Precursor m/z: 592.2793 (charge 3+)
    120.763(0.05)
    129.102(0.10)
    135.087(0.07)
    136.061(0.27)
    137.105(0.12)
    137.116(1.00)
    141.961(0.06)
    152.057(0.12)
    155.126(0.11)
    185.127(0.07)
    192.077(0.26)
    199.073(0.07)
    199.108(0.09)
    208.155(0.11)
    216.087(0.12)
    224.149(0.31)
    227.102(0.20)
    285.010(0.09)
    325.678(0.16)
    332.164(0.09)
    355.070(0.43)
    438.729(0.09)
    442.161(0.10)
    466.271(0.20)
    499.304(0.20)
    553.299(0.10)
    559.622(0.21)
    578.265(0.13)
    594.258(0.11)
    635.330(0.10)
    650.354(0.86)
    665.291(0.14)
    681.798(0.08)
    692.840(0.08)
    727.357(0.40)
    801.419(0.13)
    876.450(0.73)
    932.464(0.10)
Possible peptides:
#1 SK(+8.01)S(+79.97)DGEAK(+8.01)PEPSPSPR(+10.01)	very strong
Calculated mass: 1773.8145 Da
Explained intensity: 53%
Backbone bonds with an ion: 8 of 15
Protein's organism: Homo sapiens
Ion assignments: 185.127 y_1; 199.108 PE-CO internal; 208.155 AK(+8.01) internal; 224.149 b_2; 227.102 PE internal; 325.678 y_6^2; 438.729 y_8^2; 466.271 y_4; 553.299 y_5; 559.622 precursor-H3PO4^3; 594.258 b_6-H3PO4; 635.330 y_12^2; 650.354 y_6; 665.291 b_7-H3PO4; 692.840 y_13^2; 727.357 y_14-H3PO4^2; 801.419 b_8-H3PO4; 876.450 y_8

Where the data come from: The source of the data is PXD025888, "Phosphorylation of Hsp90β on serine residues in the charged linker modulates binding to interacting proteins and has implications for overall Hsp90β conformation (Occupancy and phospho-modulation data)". In terms of species, the sample is from Homo sapiens. Instrument used: Orbitrap Fusion.